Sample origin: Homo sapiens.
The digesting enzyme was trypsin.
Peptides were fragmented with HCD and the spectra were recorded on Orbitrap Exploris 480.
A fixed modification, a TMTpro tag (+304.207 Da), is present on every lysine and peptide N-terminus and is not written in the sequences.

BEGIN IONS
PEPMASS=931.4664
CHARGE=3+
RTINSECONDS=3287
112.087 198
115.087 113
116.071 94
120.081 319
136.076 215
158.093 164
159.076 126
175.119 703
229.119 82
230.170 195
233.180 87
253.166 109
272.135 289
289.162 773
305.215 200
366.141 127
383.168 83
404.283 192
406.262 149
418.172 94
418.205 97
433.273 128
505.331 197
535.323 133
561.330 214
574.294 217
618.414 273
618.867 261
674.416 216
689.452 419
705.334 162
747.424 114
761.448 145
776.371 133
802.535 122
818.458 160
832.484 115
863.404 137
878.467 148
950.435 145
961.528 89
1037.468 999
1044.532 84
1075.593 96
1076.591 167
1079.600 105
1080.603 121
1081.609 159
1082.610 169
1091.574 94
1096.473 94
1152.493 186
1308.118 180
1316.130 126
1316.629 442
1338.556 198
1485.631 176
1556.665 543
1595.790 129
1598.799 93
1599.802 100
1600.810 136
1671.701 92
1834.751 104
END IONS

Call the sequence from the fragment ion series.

The precursor ion (m/z 931.4664, charge 3+) has a neutral mass of 2791.377 Da.

y-ion series, C-terminus onward, starting at 19.018 (water plus a proton):
y1 175.119: +156.101 = R
y2 289.162: +114.043 = N
y3 418.205: +129.043 = E
y(n) 574.294: +156.089 = possibly R, or G + V
y(n) 705.334: +131.040 = M
y(n) 776.371: +71.037 = A
y(n) 863.404: +87.033 = S
y(n) 950.435: +87.031 = S
y(n) 1037.468: +87.033 = S
y(n) 1152.493: +115.025 = D
y(n) 1338.556: +186.063 = possibly W, or A + D, or E + G
y(n) 1485.631: +147.075 = F
y(n) 1556.665: +71.034 = A
y(n) 1671.701: +115.036 = D
y(n) 1834.751: +163.050 = Y
MH+ - last y ion: 957.63 = a gap, not read here

The b-ion series, read from the N-terminus, with a start of 1.007 (one proton):
b1 406.262: +405.255 = T with the terminal +304.21
b2 505.331: +99.069 = V
b3 618.414: +113.083 = L/I
b4 689.452: +71.038 = A
b5 802.535: +113.083 = L/I

Joining the ladders at b 802.535 and y 1834.751: 156.11 = R

Partial sequence: TVLALRYDAF<186.063>DSSSAM<156.089>ENR. L is written for L/I.

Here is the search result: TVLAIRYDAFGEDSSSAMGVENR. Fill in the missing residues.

Gap 186.063 -> GE (186.064)
Gap 156.089 -> GV (156.090)
Its calculated mass is 2791.377 Da, and the precursor gives 2791.377.

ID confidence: confident, 99%
Fragment assignments: y10 = 1037.47, y2 = 289.16, y1 = 175.12, y15 = 1556.67, b4 = 689.45, immonium F = 120.08, y2-NH3 = 272.14, b3 = 618.41, b8 2+ = 618.87, y5 = 574.29, immonium Y = 136.08, tag ion = 305.22, y13 = 1338.56, immonium R-NH3 = 112.09, b2 = 505.33, y11 = 1152.49, y14 = 1485.63, y1-NH3 = 158.09, y6 = 705.33, b1 = 406.26, b13 2+ = 878.47, y9 = 950.44, y8 = 863.40, y7 = 776.37, internal-SA = 159.08, b5 = 802.54, b11-H2O 2+ = 747.42, y17 = 1834.75, y3 = 418.21, y16 = 1671.70, b17 2+ = 1044.53, internal-VE = 229.12